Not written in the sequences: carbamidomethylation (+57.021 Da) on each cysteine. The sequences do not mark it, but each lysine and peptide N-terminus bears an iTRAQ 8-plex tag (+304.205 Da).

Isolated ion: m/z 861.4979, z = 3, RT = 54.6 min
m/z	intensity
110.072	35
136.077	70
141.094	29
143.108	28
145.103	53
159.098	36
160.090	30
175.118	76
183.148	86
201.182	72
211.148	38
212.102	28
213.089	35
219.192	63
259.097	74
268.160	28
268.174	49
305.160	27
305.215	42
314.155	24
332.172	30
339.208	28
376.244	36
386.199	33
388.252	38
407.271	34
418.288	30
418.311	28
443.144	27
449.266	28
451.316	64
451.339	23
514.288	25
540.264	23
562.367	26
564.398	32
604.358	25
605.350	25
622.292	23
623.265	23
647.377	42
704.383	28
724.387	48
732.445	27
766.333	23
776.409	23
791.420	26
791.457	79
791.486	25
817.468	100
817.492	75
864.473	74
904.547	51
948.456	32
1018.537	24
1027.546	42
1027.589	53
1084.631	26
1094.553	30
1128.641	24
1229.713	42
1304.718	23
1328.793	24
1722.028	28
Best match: GIGN[Deamidated]GIPLGAVVTTPEIAEVLTR [0.60]
Observed mass: 2581.472 Da
Annotation: y1 = 175.118 | y9^2+ = 514.288 | b4 = 647.377 | b5 = 704.383 | b6 = 817.468 | b8 = 1027.589 | b9 = 1084.631 | y10 = 1128.641

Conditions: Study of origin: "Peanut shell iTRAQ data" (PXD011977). organism=Arachis hypogaea. Sample details: run type: fraction series; material: shell; extract: high-pH reversed-phase peptide fraction; itraq channels: mixed treatment conditions. The sample was digested using trypsin. Spectra from TripleTOF 5600.